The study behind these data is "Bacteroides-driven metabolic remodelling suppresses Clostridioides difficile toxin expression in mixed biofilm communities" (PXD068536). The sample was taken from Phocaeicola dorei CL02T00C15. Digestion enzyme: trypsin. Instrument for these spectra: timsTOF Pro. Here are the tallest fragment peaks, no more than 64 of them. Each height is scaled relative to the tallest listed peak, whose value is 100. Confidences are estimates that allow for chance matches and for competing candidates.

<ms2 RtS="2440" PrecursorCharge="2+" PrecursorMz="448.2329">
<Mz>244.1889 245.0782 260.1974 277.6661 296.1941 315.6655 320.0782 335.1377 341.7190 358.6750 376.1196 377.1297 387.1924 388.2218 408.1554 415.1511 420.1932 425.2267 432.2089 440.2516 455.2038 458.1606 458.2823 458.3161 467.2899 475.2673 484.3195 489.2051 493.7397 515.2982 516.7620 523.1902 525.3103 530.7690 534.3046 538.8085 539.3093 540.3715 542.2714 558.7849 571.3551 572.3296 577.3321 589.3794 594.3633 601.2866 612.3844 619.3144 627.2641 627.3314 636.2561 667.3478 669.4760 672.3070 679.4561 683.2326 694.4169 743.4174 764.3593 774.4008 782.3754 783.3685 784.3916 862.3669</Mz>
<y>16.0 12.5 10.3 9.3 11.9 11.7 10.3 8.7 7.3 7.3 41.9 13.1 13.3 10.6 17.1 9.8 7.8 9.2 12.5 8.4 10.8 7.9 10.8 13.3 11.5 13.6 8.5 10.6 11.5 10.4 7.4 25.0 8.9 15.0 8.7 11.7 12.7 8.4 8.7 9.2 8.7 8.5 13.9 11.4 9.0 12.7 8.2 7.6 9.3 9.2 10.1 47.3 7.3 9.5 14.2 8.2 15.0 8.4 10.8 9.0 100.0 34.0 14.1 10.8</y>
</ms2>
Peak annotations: y2 +LK = 260.1974, y5 +EMF = 667.3478, y6 +D = 782.3754, b4 = 489.2051, y6-H2O = 764.3593, int(DEM) = 376.1196, int(EMF) = 408.1554
Peptide: LDEMFLK
ID confidence: highly likely, 95%
Other contenders: none close
Monoisotopic mass: 894.4521 Da
Precursor mass error: -0.9 ppm
Matched intensity: 27%
Order not fixed by the main ion series: E3-M4, L6-K7